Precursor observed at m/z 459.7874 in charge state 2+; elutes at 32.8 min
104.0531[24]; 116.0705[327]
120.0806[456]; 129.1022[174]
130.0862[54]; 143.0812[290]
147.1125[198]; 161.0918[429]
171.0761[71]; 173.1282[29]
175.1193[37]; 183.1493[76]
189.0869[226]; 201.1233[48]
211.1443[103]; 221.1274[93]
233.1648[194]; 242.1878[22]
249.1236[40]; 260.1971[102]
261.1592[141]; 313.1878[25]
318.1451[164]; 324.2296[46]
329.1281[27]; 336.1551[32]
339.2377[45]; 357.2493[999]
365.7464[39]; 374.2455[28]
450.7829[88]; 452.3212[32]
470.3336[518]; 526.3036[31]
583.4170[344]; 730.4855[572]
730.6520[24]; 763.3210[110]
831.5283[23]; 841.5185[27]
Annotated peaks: 147.1125 = y1, 260.1971 = y2, 357.2493 = y3, 470.3336 = y4, 583.4170 = y5, 730.4855 = y6, 365.7464 = y6^2+, 831.5283 = y7, 189.0869 = b2, 336.1551 = b3, 129.1022 = y1-18, 130.0862 = y1-17, 242.1878 = y2-18, 339.2377 = y3-18, 452.3212 = y4-18, 171.0761 = b2-18, 318.1451 = b3-18, 161.0918 = a2, 450.7829 = precursor-18^2+, 183.1493 = internal-LP-28, 211.1443 = internal-LP, 221.1274 = internal-TF-28, 233.1648 = internal-FI-28, 249.1236 = internal-TF, 261.1592 = internal-FI, 324.2296 = internal-ILP, 374.2455 = internal-FIL, 120.0806 = imm. F
Best match: STFILPLK - confident, 99%
PTMs: none
Theoretical neutral mass: 917.5586 Da
Mass error: +1.8 ppm
Bond coverage: 7 of 7
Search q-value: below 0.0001
Organism: Akkermansia muciniphila
Precursor neutral mass: 917.560 Da
Stretches of unproven order: none

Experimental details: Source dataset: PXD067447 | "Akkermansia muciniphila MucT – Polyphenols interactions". The analysed material came from Akkermansia muciniphila ATCC BAA-835. The sample: strain: MucT (ATCC BAA-835); material: cells; medium: basal medium; treatment: vehicle control; time: 12 h. Enzymatic digestion was performed using trypsin. Note that the data were acquired on Orbitrap Exploris 480 with HCD fragmentation.